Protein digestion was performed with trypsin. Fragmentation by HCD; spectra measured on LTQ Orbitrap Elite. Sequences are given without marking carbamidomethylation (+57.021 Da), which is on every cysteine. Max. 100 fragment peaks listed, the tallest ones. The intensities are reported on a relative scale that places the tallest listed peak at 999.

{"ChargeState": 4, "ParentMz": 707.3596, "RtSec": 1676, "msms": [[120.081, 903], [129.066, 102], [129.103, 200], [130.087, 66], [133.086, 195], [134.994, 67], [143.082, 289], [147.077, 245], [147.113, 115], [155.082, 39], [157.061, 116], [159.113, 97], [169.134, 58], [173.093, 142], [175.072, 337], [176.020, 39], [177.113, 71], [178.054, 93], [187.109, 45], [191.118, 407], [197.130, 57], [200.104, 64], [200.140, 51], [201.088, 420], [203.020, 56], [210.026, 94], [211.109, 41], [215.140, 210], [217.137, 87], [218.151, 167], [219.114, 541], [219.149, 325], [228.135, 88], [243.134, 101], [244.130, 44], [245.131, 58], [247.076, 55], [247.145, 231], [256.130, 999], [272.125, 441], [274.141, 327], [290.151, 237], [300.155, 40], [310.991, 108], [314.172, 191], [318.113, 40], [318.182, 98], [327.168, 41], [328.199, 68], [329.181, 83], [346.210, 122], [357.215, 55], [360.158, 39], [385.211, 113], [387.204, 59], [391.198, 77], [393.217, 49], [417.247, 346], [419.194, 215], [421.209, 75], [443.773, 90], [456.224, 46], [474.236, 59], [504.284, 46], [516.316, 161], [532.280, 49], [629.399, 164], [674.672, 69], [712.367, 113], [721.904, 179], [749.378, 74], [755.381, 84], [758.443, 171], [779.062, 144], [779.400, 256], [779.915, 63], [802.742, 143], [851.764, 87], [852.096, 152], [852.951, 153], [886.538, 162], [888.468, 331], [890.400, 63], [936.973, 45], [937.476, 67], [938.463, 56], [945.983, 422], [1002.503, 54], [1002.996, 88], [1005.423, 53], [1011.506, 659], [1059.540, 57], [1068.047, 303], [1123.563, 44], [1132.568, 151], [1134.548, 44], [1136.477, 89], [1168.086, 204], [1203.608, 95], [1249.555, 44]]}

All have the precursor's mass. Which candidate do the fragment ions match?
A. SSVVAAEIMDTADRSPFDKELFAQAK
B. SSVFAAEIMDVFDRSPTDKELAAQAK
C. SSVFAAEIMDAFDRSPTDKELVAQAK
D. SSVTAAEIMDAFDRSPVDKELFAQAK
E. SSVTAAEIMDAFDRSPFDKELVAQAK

C, sequence SSVFAAEIMDAFDRSPTDKELVAQAK. Looking at matched b and y ions, we get 7 for A, 20 for B, 27 for C, 7 for D and 12 for E.

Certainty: firm, 99%
Ion assignments:
- 147.113: y1
- 218.151: y2
- 346.210: y3
- 417.247: y4
- 516.316: y5
- 629.399: y6
- 758.443: y7
- 886.538: y8
- 443.773: y8++
- 721.904: y13++
- 852.951: y15++
- 888.468: y16++
- 945.983: y17++
- 1011.506: y18++
- 674.672: y18+++
- 1068.047: y19++
- 712.367: y19+++
- 1132.568: y20++
- 755.381: y20+++
- 1168.086: y21++
- 779.062: y21+++
- 1203.608: y22++
- 802.742: y22+++
- 851.764: y23+++
- 175.072: b2
- 274.141: b3
- 421.209: b4
- 129.103: y1-H2O
- 130.087: y1-NH3
- 200.140: y2-H2O
- 328.199: y3-H2O
- 329.181: y3-NH3
- 936.973: y17-H2O++
- 937.476: y17-NH3++
- 1002.503: y18-H2O++
- 1002.996: y18-NH3++
- 1059.540: y19-NH3++
- 1123.563: y20-H2O++
- 157.061: b2-H2O
- 256.130: b3-H2O
- 474.236: b5-H2O
- 147.077: a2
- 393.217: a4
- 143.082: int. AA
- 159.113: int. SV-CO
- 173.093: int. AE-CO
- 187.109: int. SV
- 191.118: int. FA-CO
- 200.104: int. AQ
- 201.088: int. AE
- 215.140: int. EI-CO
- 217.137: int. IM-CO
- 219.114: int. FA
- 219.149: int. VF-CO
- 243.134: int. EI
- 244.130: int. DK
- 245.131: int. IM
- 247.076: int. MD
- 247.145: int. VF
- 272.125: int. AAE
- 290.151: int. FAA
- 314.172: int. AEI
- 318.113: int. MDA
- 318.182: int. VFA
- 360.158: int. IMD
- 385.211: int. AAEI
- 419.194: int. FAAE
- 456.224: int. DRSP
- 120.081: immonium F
- 779.400: y21+++ M+1
- 852.096: y23+++ M+1